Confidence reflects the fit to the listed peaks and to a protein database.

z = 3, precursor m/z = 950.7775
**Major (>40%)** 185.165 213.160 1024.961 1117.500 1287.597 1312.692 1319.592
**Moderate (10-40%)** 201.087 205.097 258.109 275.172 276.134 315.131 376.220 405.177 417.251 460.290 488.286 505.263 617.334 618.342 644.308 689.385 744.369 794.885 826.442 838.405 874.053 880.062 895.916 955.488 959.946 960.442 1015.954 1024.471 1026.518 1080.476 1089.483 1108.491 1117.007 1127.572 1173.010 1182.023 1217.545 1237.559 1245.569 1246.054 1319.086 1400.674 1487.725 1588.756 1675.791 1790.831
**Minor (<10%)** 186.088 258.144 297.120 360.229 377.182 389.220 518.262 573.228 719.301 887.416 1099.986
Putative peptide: LVFGAEGQEEN[+0.9840]STSIC[+57.0215]TAEHALETQK
How sure: 0.98
Molecular formula: C119H188N32O47S; Precursor error: +2.9 ppm; Backbone bonds with an ion: 22 of 25; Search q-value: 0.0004; Organism: Aquifex aeolicus; Neutral mass: 2849.311 Da; Order not shown by the fragments: L1-V2, G7-Q8, Q25-K26
Marked peaks: a2 185.17, b2 213.16, y20++ 1117.50, y11 1287.60, y24++ 1319.59, y18++ 1024.96, y16++ 895.92, y23++ 1246.05, int(FGA) 276.13, y17++ 960.44, y7 826.44, y3 376.22, int(FGAE) 405.18, y21++ 1182.02, y24+++ 880.06, y6 689.39, y10 1127.57, int(FG) 205.10, b21++ 1117.01, y15++ 838.41, y9 1026.52, y4 505.26, y13 1487.73, y5 618.34, y8 955.49, y21-H2O++ 1173.01, y19-NH3++ 1080.48, y22++ 1217.55, int(QE) 258.11, y18-H2O++ 1015.95, y16 1790.83, y11++ 644.31, y14 1588.76, y15 1675.79, y12 1400.67, y14++ 794.89, b21-NH3++ 1108.49, b5 488.29, a5 460.29, int(AE) 201.09, int(EGQ) 315.13, b4 417.25, b6 617.33, y13++ 744.37, y2 275.17, int(EGQ-H2O) 297.12, int(GQ) 186.09, b3 360.23, y2-NH3 258.14, y16-NH3++ 887.42

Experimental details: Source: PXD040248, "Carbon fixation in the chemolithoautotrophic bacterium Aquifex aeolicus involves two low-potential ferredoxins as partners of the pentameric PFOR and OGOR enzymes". The sample material stems from Aquifex aeolicus. Peptides were generated by digestion with trypsin. Instrument = Q Exactive; fragmentation = HCD.